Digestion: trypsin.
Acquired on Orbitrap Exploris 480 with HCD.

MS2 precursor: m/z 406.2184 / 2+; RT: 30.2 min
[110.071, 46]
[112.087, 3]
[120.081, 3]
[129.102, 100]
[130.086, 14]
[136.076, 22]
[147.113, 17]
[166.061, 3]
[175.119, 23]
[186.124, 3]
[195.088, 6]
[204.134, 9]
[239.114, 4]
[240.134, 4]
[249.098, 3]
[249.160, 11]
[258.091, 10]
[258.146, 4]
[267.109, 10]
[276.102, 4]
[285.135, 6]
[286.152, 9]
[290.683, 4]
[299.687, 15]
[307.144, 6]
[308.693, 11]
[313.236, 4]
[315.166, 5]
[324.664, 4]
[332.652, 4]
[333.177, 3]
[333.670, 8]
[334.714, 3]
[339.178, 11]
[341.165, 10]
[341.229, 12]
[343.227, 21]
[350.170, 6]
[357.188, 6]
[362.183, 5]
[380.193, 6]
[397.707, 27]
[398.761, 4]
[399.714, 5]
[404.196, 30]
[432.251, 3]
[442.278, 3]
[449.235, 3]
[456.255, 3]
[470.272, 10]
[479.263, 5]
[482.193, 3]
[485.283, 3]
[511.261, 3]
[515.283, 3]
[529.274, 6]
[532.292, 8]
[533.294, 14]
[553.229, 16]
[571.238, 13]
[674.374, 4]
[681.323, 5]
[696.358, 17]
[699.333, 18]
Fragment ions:
| m/z | ion |
|---|---|
| 110.071 | Imm-H |
| 129.102 | y1-H2O |
| 130.086 | y1-NH3 |
| 147.113 | y1 |
| 186.124 | y2-H2O |
| 204.134 | y2 |
| 239.114 | a2 |
| 240.134 | b4^2+ |
| 249.098 | b2-H2O |
| 267.109 | b2 |
| 315.166 | y3-H2O |
| 333.177 | y3 |
| 362.183 | b3-H2O |
| 380.193 | b3 |
| 397.707 | prec-NH3^2+ |
| 479.263 | b4 |
| 674.374 | y6 |
Match: HELVEGK
Confidence in the match: secure, 99%
Modified residues: none
Chemical formula: C35H58N10O12
Matched intensity: 40%
Cleavage: one end was not made by the enzyme